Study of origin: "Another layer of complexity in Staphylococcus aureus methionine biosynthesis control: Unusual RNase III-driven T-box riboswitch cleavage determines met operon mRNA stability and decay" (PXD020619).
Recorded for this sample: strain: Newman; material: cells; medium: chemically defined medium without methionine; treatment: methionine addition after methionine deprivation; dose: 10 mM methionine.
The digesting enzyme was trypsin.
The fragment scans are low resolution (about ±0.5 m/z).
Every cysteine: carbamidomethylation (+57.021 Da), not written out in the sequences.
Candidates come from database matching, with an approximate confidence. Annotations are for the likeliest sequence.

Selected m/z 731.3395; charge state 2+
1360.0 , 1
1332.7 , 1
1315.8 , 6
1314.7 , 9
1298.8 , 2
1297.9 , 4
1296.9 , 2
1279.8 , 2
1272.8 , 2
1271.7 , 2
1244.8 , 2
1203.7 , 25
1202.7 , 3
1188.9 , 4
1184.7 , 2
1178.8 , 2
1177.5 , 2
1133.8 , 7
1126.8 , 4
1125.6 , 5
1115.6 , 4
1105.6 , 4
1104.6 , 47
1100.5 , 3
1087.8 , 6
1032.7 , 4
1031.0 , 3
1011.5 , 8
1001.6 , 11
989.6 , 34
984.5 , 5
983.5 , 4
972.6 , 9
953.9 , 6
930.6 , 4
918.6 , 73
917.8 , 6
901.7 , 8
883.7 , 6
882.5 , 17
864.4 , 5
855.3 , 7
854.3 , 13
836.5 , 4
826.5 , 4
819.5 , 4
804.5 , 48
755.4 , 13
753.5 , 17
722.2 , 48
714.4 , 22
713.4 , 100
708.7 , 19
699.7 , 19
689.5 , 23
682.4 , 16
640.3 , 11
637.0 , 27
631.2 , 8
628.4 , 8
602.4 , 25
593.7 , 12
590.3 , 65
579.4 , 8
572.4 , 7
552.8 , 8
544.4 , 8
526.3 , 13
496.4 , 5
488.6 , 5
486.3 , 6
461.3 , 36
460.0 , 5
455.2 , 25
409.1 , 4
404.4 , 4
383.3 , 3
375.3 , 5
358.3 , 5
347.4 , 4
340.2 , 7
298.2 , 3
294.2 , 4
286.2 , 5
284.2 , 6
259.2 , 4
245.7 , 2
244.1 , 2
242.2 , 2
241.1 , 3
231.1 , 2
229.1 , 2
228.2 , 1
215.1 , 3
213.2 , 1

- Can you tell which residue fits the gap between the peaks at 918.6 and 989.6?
  Gap: 71.0 | Match: alanine (A) | Residue mass: 71.0

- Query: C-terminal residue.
  Lysine, written K.

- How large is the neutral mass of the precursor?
  Subtract 1.00728 from the m/z and multiply the result by 2: 1460.664 Da.

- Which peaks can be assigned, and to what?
  347.4  y3
404.4  y4
461.3  y5
590.3  y6
689.5  y7
804.5  y8
918.6  y9
989.6  y10
1104.6  y11
552.8  y11(2+)
1203.7  y12
602.4  y12(2+)
259.2  b2
358.3  b3
544.4  b5
1001.6  b9
1115.6  b11
572.4  y6-H2O
972.6  y10-NH3
1314.7  y13-H2O
340.2  b3-H2O
455.2  b4-H2O
526.3  b5-H2O
640.3  b6-H2O
755.4  b7-H2O
983.5  b9-H2O
984.5  b9-NH3
722.2  prec-H2O(2+)
1105.6  y11 M+1

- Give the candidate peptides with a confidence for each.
  EEVDANDVEGGSLK, high, 99%

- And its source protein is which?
  Beta sliding clamp (dnaN, P0A024), residues 313 to 326 (not unique: other genes encoding it, 1).